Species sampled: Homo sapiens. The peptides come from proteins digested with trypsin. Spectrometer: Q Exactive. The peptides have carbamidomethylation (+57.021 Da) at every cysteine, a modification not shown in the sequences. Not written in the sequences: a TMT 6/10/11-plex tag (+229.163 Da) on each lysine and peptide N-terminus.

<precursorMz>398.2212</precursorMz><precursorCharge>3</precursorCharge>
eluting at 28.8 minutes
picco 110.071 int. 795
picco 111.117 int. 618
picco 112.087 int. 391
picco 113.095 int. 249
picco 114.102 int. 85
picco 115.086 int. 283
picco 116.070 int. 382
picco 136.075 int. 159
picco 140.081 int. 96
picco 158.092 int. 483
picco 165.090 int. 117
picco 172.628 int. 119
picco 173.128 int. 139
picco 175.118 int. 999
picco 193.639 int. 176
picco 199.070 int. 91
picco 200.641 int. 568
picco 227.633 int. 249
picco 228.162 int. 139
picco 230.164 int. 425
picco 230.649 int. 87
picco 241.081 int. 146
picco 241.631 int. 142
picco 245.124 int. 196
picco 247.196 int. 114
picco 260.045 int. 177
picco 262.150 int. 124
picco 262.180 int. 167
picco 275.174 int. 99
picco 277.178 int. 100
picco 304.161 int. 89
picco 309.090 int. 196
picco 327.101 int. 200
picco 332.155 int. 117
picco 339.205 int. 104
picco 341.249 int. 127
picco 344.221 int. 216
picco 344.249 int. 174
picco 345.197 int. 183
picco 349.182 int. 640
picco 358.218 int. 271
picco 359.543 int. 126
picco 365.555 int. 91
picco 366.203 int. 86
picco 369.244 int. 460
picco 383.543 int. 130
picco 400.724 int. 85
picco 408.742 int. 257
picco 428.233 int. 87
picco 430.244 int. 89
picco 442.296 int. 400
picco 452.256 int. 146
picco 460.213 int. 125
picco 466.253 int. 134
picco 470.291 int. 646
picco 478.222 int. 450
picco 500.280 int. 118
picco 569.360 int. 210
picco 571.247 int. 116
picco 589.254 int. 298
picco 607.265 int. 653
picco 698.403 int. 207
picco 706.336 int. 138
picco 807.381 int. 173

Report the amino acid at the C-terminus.
Residue: arginine (R).

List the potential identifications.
{"RTVEESSR": "99%"}

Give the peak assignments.
112.087 -> immonium R-17 | 158.092 -> y1-17 | 175.118 -> y1 | 193.639 -> b1^2+ | 245.124 -> y2-17 | 262.150 -> y2 | 332.155 -> y3-17 | 349.182 -> y3 | 358.218 -> b4^2+ | 460.213 -> y4-18 | 466.253 -> b6^2+ | 470.291 -> b2-17 | 478.222 -> y4 | 569.360 -> b3-17 | 589.254 -> y5-18 | 607.265 -> y5 | 698.403 -> b4-17 | 706.336 -> y6 | 807.381 -> y7